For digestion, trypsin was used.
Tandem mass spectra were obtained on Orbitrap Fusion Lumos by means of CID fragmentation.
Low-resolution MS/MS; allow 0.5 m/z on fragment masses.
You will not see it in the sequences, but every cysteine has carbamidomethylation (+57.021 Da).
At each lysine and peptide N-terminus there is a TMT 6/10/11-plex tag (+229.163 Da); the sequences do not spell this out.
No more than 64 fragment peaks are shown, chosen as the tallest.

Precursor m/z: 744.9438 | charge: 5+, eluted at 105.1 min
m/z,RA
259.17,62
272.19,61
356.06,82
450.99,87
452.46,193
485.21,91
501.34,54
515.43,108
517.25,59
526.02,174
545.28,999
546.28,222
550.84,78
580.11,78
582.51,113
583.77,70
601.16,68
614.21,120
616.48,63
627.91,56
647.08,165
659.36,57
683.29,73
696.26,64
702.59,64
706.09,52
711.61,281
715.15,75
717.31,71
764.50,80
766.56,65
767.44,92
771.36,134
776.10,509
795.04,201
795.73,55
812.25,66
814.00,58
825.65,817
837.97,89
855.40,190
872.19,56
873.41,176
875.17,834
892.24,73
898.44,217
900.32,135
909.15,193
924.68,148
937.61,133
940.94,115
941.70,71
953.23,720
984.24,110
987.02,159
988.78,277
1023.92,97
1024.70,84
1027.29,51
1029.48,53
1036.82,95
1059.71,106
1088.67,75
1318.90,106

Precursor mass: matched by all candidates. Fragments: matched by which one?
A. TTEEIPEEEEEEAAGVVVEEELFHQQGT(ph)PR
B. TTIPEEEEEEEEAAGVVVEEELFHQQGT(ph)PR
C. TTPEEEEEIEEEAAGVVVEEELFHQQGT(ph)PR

B fits best.

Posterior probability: 0.99
Interpreted peaks:
mz,ion
545.28,b3
875.17,y14^2 or y15-H3PO4^2
825.65,y13^2
953.23,y16^2
776.10,y12^2
988.78,y17^2
546.28,b3 iso1
452.46,y7^2
873.41,b13^2
647.08,y10^2
987.02,b16^2
924.68,y15^2
900.32,b6
771.36,b5
937.61,b15^2
582.51,y9^2
984.24,y25^3
515.43,b7^2
1059.71,y27^3
1023.92,y18^2
1036.82,b17^2
837.97,b12^2
1088.67,y19^2
812.25,y21^3
272.19,y2
517.25,a3
659.36,y17^3
1029.48,b7